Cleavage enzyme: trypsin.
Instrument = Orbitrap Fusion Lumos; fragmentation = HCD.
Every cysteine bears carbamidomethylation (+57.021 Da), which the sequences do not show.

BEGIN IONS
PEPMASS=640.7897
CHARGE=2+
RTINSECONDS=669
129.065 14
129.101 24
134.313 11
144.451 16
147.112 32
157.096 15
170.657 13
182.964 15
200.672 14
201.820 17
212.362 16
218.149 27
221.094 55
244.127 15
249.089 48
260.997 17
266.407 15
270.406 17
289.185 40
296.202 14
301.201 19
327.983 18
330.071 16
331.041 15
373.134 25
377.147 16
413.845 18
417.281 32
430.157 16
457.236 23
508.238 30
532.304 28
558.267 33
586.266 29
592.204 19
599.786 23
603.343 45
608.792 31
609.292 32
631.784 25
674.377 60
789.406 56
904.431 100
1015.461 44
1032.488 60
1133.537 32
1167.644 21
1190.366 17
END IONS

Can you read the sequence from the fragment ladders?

For the precursor at m/z 640.7897 in charge state 2+, the neutral mass is 1279.565 Da.

y ladder from the C-terminus, baseline water + proton = 19.018:
y1 147.112: +128.094 = K
y2 218.149: +71.037 = A
y3 289.185: +71.036 = A
y4 417.281: +128.096 = K
y5 532.304: +115.023 = D
y6 603.343: +71.039 = A
y7 674.377: +71.034 = A
y8 789.406: +115.029 = D
y9 904.431: +115.025 = D
y10 1032.488: +128.057 = Q
y11 1133.537: +101.049 = T
Subtracting the last y ion from MH+: 147.04 = M(+15.99)

The b ions, taken from the N-terminus, build up from a proton (1.007):
b2 249.089: +248.082 = possibly M(+15.99) + T (order not shown)
b3 377.147: +128.058 = Q

Peptide: M(+15.99)TQDDAADKAAK | calculated mass: 1279.571 Da.

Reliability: 0.99
Fragment matches: y_9 at 904.431 | y_7 at 674.377 | y_10 at 1032.488 | y_8 at 789.406 | a_2 at 221.094 | b_2 at 249.089 | y_6 at 603.343 | y_10-NH3 at 1015.461 | y_3 at 289.185 | y_11-H2O 2+ at 558.267 | y_1 at 147.112 | y_4 at 417.281 | precursor-CH4SO 2+ M+1 at 609.292 | y_11 at 1133.537 | precursor-CH4SO 2+ at 608.792 | y_10-NH3 2+ at 508.238 | y_5 at 532.304 | y_2 at 218.149 | precursor-H2O 2+ at 631.784 | int DDAA at 373.134 | y_1-H2O at 129.101 | b_3 at 377.147 | int QDDA at 430.157 | int DK at 244.127